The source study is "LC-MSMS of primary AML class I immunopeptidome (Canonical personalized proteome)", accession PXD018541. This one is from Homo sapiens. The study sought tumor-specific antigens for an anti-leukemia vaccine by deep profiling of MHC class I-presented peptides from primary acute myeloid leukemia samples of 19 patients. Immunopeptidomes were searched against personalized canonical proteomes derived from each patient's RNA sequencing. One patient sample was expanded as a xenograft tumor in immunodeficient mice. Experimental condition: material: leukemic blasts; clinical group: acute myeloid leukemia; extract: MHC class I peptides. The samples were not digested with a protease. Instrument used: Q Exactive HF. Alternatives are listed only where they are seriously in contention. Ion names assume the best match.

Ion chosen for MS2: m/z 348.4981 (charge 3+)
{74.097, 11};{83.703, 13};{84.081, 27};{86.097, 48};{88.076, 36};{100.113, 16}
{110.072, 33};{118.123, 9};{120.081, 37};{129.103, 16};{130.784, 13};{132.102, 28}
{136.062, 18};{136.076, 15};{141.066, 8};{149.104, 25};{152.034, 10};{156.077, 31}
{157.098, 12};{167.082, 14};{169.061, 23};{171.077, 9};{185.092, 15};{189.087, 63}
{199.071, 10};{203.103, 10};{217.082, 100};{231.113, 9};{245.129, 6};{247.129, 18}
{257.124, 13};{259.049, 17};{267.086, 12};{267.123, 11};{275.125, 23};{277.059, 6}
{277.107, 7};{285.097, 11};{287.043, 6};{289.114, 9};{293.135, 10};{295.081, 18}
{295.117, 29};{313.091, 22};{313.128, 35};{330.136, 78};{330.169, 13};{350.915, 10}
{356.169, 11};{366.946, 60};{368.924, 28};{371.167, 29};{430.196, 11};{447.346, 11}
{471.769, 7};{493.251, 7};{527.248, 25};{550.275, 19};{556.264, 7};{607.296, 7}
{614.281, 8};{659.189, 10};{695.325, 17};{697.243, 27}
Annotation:
- y1 +H, 156.08
- y2 +H, 293.14
- y3 +H, 430.20
- y4 +P, 527.25
- y6++ +PS, 356.17
- y2-H2O, 275.13
- b2-NH3, 169.06
- imm(H), 110.07
- imm(F), 120.08
Ranking:
1) GQFPSPHHH (prob. 0.90)
Modified residues: none; Chemical formula: C47H62N16O12; Precursor error: -0.8 ppm; Matched intensity: 16%; Bonds covered: 5 of 8; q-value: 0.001; Source protein: Cbp/p300-interacting transactivator 2 (CITED2, Q99967); Protein's organism: Homo sapiens; Stretches of unproven order: G1-F3, P4-S5